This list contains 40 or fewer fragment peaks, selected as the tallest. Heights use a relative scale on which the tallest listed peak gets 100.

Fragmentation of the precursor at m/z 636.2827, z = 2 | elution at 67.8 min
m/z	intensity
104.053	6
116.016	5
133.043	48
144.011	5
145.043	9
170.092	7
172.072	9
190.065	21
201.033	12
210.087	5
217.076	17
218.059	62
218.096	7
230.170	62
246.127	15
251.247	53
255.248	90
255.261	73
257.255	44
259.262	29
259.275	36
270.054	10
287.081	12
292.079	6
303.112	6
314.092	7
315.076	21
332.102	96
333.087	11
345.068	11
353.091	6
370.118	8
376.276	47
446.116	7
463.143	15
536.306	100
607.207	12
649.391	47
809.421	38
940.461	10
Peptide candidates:
- C[+57.0215]GNMC[+57.0215]LC[+57.0215]K[+229.1629], 99%
Matched intensity: 56%
Bonds covered: 6 of 7
Organism: Mytilus galloprovincialis
Neutral mass: 1270.551 Da
Fragment ions:
536.306: y2
332.102: b3
230.170: cleaved tag
218.059: b2
133.043: a1
649.391: y3
376.276: y1
809.421: y4
315.076: b3-NH3
190.065: a2
463.143: b4
940.461: y5
172.072: internal-GN
314.092: b3-H2O
446.116: b4-NH3
303.112: internal-GNM
292.079: internal-MC[+57.0215]
104.053: imm. M

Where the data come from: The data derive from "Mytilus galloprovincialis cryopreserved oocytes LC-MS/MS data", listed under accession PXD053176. Species of origin: Mytilus galloprovincialis. Conditions of this sample: material: oocytes; multiplexed conditions: seawater control, DMSO 1.5 M, ethylene glycol 1.5 M, each cryoprotectant with flash freezing or monitored slow freezing; fraction: 4. Proteins were proteolysed with trypsin. Tandem mass spectra were obtained on LTQ Orbitrap Elite.